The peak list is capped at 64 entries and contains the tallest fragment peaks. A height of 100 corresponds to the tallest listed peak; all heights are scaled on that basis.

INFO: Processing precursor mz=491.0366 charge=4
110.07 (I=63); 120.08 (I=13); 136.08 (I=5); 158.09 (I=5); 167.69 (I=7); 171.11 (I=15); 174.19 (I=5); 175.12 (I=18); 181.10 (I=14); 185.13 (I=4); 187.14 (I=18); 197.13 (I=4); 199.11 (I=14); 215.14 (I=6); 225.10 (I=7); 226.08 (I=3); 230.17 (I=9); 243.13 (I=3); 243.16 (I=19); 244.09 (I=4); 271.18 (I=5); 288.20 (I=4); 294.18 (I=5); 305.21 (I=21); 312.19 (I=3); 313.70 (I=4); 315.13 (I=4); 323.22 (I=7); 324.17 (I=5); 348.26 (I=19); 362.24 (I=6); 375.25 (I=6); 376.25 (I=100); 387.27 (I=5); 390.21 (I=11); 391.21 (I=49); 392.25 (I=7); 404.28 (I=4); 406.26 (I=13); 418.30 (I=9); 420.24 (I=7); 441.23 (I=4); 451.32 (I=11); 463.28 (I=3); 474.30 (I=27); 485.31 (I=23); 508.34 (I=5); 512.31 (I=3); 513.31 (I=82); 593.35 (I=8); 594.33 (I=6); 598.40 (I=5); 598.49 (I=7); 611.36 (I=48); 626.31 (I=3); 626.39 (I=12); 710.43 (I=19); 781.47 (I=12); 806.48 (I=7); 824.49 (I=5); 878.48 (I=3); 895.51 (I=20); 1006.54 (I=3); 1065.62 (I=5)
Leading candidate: [TMTpro]-AHLPTIENAVHSVLR
Confidence in the match: 99%
Chemical formula: C81[13C]7H146N24[15N]2O24
Error: -0.3 ppm
Intensity explained: 75%
Cleavages seen: 12 of 14
Organism: Mus musculus
Annotation:
| m/z | ion |
|---|---|
| 175.12 | y1 |
| 288.20 | y2 |
| 387.27 | y3 |
| 474.30 | y4 |
| 611.36 | y5 |
| 710.43 | y6 |
| 781.47 | y7 |
| 895.51 | y8 |
| 376.25 | b1 |
| 513.31 | b2 |
| 626.39 | b3 |
| 313.70 | b3^2 |
| 824.49 | b5 |
| 158.09 | y1-NH3 |
| 271.18 | y2-NH3 |
| 593.35 | y5-H2O |
| 594.33 | y5-NH3 |
| 878.48 | y8-NH3 |
| 1006.54 | y9-H2O |
| 806.48 | b5-H2O |
| 348.26 | a1 |
| 485.31 | a2 |
| 598.40 | a3 |
| 171.11 | int AV |
| 181.10 | int PT-H2O |
| 187.14 | int TI-CO |
| 197.13 | int TI-H2O |
| 199.11 | int PT |
| 215.14 | int TI |
| 225.10 | int HS |
| 226.08 | int EN-H2O |
| 243.13 | int IE |
| 244.09 | int EN |
| 294.18 | int LPT-H2O |
| 312.19 | int LPT |
| 315.13 | int ENA |
| 324.17 | int VHS |
| 441.23 | int PTIE |
| 626.31 | int PTIENA |
| 110.07 | Imm-H |
| 305.21 | intact tag |

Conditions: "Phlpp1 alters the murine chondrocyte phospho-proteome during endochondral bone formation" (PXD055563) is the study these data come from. Biological source: Mus musculus. Sample conditions: material: chondrocytes; extract: total protein (unenriched); fraction: 12. Enzymatic digestion was performed using trypsin. Instrument | Orbitrap Fusion Lumos.